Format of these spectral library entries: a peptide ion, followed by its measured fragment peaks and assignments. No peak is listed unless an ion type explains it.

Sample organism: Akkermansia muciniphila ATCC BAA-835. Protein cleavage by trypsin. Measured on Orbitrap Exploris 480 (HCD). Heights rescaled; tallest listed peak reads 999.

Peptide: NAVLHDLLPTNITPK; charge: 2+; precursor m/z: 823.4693
110.071   271 = imm H; 129.102   289 = y1-H2O; 147.113   122 = y1; 158.093   139 = a2; 186.087   303 = b2; 226.155   128 = y2-H2O;
244.166   999 = y2; 251.150   96 = int(LH); 257.161   97 = a3; 285.156   626 = b3; 345.213   282 = y3; 366.178   134 = int(LHD);
398.241   148 = b4; 479.261   180 = int(LHDL); 527.283   133 = int(PTNIT); 535.300   202 = b5; 624.851   402 = y11++; 650.326   263 = b6;
681.394   146 = y12++; 730.927   94 = y13++; 763.411   402 = b7; 770.442   720 = y7; 876.495   851 = b8; 883.525   238 = y8;
996.612   234 = y9; 1111.637   484 = y10; 1188.636   175 = b11; 1248.695   478 = y11; 1301.720   118 = b12; 1361.781   231 = y12;
1384.767   108 = b13-H2O; 1402.769   169 = b13
Est. probability: 99%

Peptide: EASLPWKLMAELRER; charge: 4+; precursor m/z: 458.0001
102.055   50 = a1; 159.091   45 = imm W; 173.093   57 = a2; 173.128   194 = int(SL-CO); 175.119   56 = y1; 183.076   68 = b2-H2O;
201.123   23 = int(SL); 256.144   171 = int(PW-CO); 270.107   40 = b3-H2O; 284.139   155 = int(PW); 287.177   195 = y4++; 383.195   21 = b4-H2O;
387.215   121 = y6++; 412.234   54 = int(PWK); 444.581   74 = y10+++; 452.737   181 = y7++; 476.931   999 = y11+++; 509.279   421 = y8++;
514.623   51 = y12+++; 543.636   29 = y13+++; 564.815   26 = y9-NH3++; 573.326   712 = y9++; 666.366   493 = y10++; 714.892   345 = y11++
Est. probability: 99%